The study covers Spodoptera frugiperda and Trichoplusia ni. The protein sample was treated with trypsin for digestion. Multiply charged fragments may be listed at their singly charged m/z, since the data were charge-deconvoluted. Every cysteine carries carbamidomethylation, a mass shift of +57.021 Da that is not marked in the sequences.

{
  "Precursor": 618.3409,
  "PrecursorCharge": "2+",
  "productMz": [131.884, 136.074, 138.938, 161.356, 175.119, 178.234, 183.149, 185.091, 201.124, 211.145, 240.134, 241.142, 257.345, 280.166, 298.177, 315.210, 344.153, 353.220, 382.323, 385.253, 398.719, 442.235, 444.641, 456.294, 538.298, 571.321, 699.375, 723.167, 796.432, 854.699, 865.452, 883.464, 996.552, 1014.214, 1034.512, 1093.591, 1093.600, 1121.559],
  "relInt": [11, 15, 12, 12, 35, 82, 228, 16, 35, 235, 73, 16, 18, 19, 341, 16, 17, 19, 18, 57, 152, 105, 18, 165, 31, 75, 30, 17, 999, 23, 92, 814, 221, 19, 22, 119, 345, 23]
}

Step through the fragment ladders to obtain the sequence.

Precursor neutral mass is 1234.667 Da (m/z 618.3409, charge state 2+).

y ladder as read from the C-terminus, with water plus a proton (19.018) as the base:
y1 175.119: +156.101 = R
y3 385.253: +210.134 = possibly L/I + P
y4 456.294: +71.041 = A
y5 571.321: +115.027 = D
y6 699.375: +128.054 = Q
y7 796.432: +97.057 = P
y8 883.464: +87.032 = S
y9 996.552: +113.088 = L/I
y10 1093.600: +97.048 = P
The whole peptide (MH+) lies 142.07 above the last y ion, matching perhaps A + A

b series, reading in from the N-terminus, initial value a proton (1.007):
b? 240.134: +239.127 = residues not identified by this step
b? 353.220: +113.086 = L/I

That gives [gap 142.07]PLSPQDA[gap 210.134]R; these steps do not settle the rest. L = Leu or Ile.

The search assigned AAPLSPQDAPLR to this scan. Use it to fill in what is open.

142.07 Da is AA, whose residues add up to 142.074.
210.134 Da is PL, whose residues add up to 210.137.
Whole peptide: calculated 1234.667 Da, measured 1234.667.

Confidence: 99%
Marked peaks:
mz,ion
175.119,y1
385.253,y3
456.294,y4
571.321,y5
699.375,y6
796.432,y7
398.719,y7²⁺
883.464,y8
442.235,y8²⁺
996.552,y9
1093.600,y10
240.134,b3
353.220,b4
865.452,y8-H2O
538.298,y10-H2O²⁺
183.149,int PL-CO
185.091,int SP
201.124,int LS
211.145,int PL
280.166,int PLS-H2O
298.177,int PLS